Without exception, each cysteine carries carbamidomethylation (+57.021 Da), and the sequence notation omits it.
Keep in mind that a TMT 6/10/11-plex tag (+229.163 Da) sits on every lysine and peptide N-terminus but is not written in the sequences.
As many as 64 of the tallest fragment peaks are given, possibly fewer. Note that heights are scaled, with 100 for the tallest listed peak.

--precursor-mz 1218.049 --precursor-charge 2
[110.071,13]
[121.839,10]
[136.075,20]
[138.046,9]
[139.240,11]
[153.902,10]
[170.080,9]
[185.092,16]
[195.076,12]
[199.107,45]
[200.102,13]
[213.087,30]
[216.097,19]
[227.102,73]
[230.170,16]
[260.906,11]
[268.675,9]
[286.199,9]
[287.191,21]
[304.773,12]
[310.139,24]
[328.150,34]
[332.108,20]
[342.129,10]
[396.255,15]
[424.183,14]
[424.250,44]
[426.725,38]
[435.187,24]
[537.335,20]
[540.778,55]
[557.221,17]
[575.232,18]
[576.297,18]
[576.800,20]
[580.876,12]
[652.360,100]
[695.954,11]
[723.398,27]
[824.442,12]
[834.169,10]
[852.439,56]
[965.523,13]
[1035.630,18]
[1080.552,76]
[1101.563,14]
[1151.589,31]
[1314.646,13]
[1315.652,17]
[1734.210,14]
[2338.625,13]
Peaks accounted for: [(110.07, "Imm-H"), (136.08, "Imm-Y"), (185.09, "internal DP-CO"), (199.11, "internal PE-CO"), (200.10, "internal AQ"), (213.09, "internal DP"), (216.10, "internal TN"), (227.10, "internal PE"), (230.17, "tag ion"), (287.19, "b1"), (310.14, "internal PET-H2O"), (328.15, "internal PET"), (332.11, "y3-NH3"), (342.13, "internal DPE"), (396.26, "a2"), (424.25, "b2"), (537.34, "b3"), (557.22, "y5-H2O"), (575.23, "y5"), (652.36, "b4"), (723.40, "b5"), (824.44, "a6"), (852.44, "b6"), (965.52, "b7"), (1080.55, "b8"), (1151.59, "b9"), (1314.65, "b10"), (1315.65, "b10 isotope")]
Rank 1: GHLDAELDAYMAQTDPETND (very high)
Modified residues: only the fixed ones
Monoisotopic mass: 2434.0797 Da
Matched intensity: 69%
Species: Homo sapiens
Order not shown by the fragments: M11-D15, P16-D20

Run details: Source species: Homo sapiens. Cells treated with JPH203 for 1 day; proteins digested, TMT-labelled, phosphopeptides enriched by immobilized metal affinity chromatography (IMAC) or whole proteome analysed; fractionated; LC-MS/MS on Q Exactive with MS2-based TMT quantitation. Conditions of this sample: strain: KKU-213; material: biliary tract cancer cells; extract: whole proteome. Protease used: trypsin. Recorded on Q Exactive.